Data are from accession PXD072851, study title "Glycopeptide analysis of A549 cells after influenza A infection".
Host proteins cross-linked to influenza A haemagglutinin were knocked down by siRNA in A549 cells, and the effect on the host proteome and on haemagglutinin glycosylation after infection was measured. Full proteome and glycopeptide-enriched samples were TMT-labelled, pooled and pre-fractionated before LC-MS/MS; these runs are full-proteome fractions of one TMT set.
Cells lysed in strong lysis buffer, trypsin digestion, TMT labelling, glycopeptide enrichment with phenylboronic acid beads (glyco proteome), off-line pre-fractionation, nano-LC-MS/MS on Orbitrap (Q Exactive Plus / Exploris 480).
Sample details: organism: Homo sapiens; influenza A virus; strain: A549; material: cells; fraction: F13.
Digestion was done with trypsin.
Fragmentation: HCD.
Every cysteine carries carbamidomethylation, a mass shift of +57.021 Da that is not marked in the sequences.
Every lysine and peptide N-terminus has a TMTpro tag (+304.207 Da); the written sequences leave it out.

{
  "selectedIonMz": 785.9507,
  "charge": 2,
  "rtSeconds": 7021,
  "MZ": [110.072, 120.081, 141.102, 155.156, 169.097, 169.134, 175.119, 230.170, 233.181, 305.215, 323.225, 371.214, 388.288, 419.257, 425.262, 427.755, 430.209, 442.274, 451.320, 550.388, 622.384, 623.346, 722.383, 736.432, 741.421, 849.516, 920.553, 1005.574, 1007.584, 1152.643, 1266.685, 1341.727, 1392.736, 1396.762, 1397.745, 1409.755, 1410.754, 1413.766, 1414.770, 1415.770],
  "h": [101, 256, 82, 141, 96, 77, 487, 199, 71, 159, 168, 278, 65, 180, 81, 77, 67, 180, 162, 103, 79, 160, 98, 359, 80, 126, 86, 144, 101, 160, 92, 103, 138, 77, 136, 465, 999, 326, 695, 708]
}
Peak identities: 175.119 = y1, 736.432 = b4, 120.081 = imm F, 419.257 = b1, 623.346 = b3, 1152.643 = y10, 305.215 = tag ion, 1005.574 = y9, 849.516 = b5, 1007.584 = b7, 722.383 = y6, 920.553 = b6
Possible peptides:
  NFGLIASFLER [very strong]
PTMs: only the fixed ones | Molecular formula: C67[13C]7H116N16[15N]2O19 | Theoretical neutral mass: 1569.8840 Da | Precursor error: +1.8 ppm | Bond coverage: 8 of 10 | Observed mass: 1569.887 Da